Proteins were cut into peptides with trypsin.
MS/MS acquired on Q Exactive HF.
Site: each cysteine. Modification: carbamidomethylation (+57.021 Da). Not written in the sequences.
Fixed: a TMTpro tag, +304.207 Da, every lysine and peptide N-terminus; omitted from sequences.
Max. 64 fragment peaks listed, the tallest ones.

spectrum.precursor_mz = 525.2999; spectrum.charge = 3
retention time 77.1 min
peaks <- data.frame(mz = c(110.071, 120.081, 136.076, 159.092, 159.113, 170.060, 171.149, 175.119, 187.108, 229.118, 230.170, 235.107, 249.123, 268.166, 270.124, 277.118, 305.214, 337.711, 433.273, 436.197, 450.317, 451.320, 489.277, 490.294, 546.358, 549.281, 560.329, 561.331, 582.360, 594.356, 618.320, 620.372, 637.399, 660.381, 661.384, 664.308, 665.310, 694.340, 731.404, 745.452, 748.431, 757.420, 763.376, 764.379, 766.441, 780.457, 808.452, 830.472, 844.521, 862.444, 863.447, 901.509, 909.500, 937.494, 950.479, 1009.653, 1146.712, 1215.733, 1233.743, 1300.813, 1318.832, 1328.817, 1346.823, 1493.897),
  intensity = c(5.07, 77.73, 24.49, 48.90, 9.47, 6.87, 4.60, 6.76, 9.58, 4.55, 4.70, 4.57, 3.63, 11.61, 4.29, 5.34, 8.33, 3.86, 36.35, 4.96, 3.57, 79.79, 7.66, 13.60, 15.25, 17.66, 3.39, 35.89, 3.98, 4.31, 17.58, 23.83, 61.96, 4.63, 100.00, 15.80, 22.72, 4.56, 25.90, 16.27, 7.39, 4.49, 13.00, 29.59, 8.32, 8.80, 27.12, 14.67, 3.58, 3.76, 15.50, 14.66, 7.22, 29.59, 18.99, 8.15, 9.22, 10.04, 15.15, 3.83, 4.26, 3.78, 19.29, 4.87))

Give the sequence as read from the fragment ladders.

In neutral form, the 3+ precursor at m/z 525.2999 has a mass of 1572.878 Da.

y ions read from the C-terminal end; the starting point is water plus a proton (19.018):
y1 451.320: +432.302 = K(+304.21)
y2 637.399: +186.079 = W
y3 766.441: +129.042 = E
From the last y ion up to MH+: 807.44 = a gap, left open

b ladder from the N-terminus, baseline proton = 1.007:
b1 433.273: +432.266 = Q with the terminal +304.21
b2 546.358: +113.085 = L/I
b3 661.384: +115.026 = D
b4 808.452: +147.068 = F
b5 937.494: +129.042 = E
From the last b ion to the whole peptide (MH+, less water): 618.38 = perhaps K(+304.21) + W (order unknown)

The peptide comes out as QLDFEWK, calculated mass 1572.880 Da. Telling L from I takes more than these masses.

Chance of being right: 99%
Fragment ions:
imm(F): 120.081
imm(W): 159.092
int(LD): 229.118
int(FE-CO): 249.123
int(FE): 277.118
whole tag: 305.214
b1: 433.273
y1: 451.320
b2: 546.358
y2-NH3: 620.372
y2: 637.399
b3: 661.384
y3-H2O: 748.431
y3: 766.441
a4: 780.457
b4: 808.452
a5: 909.500
b5: 937.494